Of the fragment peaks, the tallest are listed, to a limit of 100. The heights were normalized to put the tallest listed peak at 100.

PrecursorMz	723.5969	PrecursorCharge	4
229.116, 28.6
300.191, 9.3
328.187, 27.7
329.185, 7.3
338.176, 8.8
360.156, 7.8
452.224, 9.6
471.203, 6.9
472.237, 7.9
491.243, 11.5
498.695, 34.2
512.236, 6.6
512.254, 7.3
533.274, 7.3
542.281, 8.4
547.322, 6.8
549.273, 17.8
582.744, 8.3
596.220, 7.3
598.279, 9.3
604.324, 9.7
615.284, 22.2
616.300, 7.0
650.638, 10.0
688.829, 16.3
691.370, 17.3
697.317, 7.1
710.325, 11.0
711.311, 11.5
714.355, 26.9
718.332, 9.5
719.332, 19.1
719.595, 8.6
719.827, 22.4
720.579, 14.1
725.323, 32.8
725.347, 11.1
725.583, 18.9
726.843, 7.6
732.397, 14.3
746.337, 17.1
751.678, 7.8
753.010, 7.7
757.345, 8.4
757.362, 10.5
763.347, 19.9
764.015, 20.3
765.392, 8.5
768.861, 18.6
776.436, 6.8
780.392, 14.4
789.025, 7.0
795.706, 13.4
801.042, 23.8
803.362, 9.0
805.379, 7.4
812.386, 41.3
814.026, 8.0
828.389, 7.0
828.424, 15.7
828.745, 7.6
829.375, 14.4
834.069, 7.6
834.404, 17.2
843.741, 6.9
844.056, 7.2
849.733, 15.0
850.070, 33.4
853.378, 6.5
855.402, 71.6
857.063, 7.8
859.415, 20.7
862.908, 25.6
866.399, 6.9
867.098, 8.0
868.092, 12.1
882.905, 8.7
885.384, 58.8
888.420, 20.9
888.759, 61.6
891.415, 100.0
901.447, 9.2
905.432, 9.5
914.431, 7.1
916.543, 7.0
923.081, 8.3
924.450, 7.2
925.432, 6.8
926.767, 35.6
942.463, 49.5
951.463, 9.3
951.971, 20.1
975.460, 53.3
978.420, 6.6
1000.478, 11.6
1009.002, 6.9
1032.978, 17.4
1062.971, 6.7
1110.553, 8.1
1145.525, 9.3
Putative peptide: LDVYLSHNPAGTSVQNM(ox)FHW(diox)TQAVK
Assignment confidence: 55%
Observed mass: 2890.358 Da
Peak identities: 229.116 [b2], 300.191 [a3], 328.187 [b3], 452.224 [int LSHN], 491.243 [b4], 598.279 [y9(2+)], 604.324 [b5], 650.638 [y17(3+)], 691.370 [b6], 710.325 [y11-H2O(2+)], 719.332 [y11(2+)], 763.347 [y20(3+)], 768.861 [y12(2+)], 801.042 [y21(3+)], 803.362 [y13-H2O(2+)], 812.386 [y13(2+)], 828.424 [b7], 855.402 [y22(3+)], 859.415 [y15-CH4SO(2+)], 862.908 [y14(2+)], 882.905 [y15-NH3(2+)], 888.420 [y23(3+)], 888.759 [y23(3+) M+1], 891.415 [y15(2+)], 901.447 [y7], 924.450 [b8-H2O], 925.432 [b8-NH3], 926.767 [y24(3+)], 942.463 [b8], 975.460 [y17(2+)], 1110.553 [b10]

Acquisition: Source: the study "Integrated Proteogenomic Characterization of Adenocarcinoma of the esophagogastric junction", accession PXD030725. The sample was taken from Homo sapiens. Experimental condition: material: esophagogastric junction tissue. Digested with trypsin. Spectra from autoflex.